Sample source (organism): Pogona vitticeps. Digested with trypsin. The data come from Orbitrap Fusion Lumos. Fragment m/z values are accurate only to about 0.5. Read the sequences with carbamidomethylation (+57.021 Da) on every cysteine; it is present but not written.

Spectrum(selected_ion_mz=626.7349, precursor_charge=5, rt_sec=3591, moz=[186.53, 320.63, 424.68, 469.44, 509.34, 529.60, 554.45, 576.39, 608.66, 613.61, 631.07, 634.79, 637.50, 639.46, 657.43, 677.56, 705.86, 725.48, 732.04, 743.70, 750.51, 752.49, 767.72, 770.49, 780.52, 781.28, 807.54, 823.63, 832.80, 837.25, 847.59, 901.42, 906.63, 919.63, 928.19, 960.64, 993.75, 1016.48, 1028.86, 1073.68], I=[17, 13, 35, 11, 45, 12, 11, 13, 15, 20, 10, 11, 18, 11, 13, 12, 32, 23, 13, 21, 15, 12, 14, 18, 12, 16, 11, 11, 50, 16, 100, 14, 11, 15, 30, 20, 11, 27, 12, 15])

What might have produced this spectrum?
PAYHSTLMDPDTKLIGNMALLPIKSQFK - 0.99

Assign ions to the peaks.
y4 = 509.34, y5 = 637.50, y6 = 750.51, y7 = 847.59, y7^2+ = 424.68, y8 = 960.64, y9 = 1073.68, y14^2+ = 780.52, y15^2+ = 837.25, y17^3+ = 634.79, y19^3+ = 705.86, b6 = 657.43, b7 = 770.49, b9 = 1016.48, b17^2+ = 928.19, b18^2+ = 993.75, b7-H2O = 752.49, b8 or y16^2+ = 901.42

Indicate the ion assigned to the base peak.
m/z 847.59: y7, the last 7 residues (PIKSQFK), charge 1+.